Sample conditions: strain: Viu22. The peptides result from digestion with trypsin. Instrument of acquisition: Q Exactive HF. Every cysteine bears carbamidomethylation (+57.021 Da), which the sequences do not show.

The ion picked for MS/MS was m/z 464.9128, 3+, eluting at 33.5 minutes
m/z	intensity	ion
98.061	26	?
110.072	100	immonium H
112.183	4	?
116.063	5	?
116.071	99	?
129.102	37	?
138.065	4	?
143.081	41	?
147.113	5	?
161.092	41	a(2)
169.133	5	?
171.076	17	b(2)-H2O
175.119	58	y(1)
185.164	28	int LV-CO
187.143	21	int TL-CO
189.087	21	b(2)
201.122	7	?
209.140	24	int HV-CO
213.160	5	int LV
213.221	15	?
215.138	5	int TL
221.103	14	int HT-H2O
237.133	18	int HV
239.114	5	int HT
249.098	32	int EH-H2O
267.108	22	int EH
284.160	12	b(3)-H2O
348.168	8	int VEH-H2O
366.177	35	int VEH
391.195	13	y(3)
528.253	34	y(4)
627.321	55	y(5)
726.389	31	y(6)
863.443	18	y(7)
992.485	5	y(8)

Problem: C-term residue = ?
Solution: Arginine, written R.

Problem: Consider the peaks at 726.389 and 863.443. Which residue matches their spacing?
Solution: Peak-to-peak difference 137.054; matches histidine (H), residue mass 137.059.

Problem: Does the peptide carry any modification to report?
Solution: No modification to report.

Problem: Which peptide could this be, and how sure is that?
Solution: STLVEHVVHTDR
Confidence in the match: confident

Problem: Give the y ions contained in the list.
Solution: y1, y3, y4, y5, y6, y7 and y8.

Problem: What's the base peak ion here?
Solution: m/z 110.072 corresponds to immonium H, i.e. the immonium ion of histidine.